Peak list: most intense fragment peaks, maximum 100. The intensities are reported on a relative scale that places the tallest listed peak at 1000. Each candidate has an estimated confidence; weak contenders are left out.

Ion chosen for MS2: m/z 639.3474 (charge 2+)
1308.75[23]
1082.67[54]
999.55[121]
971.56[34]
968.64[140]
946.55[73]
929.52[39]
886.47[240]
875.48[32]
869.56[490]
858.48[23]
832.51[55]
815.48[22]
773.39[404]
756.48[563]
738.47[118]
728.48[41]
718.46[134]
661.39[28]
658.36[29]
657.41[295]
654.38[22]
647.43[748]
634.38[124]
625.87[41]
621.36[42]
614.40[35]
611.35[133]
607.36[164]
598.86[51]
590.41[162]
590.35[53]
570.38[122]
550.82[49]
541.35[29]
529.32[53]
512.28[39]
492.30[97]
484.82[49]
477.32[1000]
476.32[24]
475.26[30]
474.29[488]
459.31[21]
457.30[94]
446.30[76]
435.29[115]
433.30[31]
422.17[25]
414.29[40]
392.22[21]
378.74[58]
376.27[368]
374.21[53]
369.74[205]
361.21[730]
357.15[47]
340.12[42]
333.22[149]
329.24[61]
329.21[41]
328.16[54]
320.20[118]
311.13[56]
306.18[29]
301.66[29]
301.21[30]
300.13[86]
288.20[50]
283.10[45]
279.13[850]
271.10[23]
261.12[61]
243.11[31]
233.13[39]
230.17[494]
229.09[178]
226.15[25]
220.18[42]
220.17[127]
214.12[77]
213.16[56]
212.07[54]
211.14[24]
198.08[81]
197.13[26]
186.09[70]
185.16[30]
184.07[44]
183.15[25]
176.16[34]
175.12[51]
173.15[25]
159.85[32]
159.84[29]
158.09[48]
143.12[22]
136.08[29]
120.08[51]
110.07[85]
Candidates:
1. (tmt)-AIDEDILPY	secure
PTMs: a TMT 6/10/11-plex tag on the N-terminus
Chemical formula: C56[13C]4H93N10[15N]O19
Calculated mass: 1276.6754 Da
Share of listed intensity explained: 21%
Backbone bonds with an ion: 7 of 8
Taxon: Oceanidesulfovibrio marinus
Specificity: one end was not made by the enzyme
Order taken from the database: P8-Y9
Fragment matches:
| m/z | ion |
|---|---|
| 136.08 | imm Y |
| 230.17 | intact tag |
| 261.12 | y2-18 |
| 279.13 | y2 |
| 301.21 | b1 |
| 374.21 | y3-18 |
| 392.22 | y3 |
| 414.29 | b2 |
| 529.32 | b3 |
| 658.36 | b4 |
| 773.39 | b5 |
| 858.48 | a6 |
| 886.47 | b6 |
| 971.56 | a7 |
| 999.55 | b7 |

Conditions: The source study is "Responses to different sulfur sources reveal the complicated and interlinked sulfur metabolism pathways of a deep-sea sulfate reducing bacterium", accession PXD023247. organism=Oceanidesulfovibrio marinus. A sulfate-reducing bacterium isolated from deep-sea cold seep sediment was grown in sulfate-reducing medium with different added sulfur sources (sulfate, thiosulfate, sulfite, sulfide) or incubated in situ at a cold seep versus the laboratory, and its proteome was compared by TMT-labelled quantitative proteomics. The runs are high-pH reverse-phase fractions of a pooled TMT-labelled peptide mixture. Recorded for this sample: run type: fraction series; strain: CS1; material: cells. Peptides were generated by digestion with trypsin. The mass spectrometer used was Q Exactive Plus, with HCD as the fragmentation method.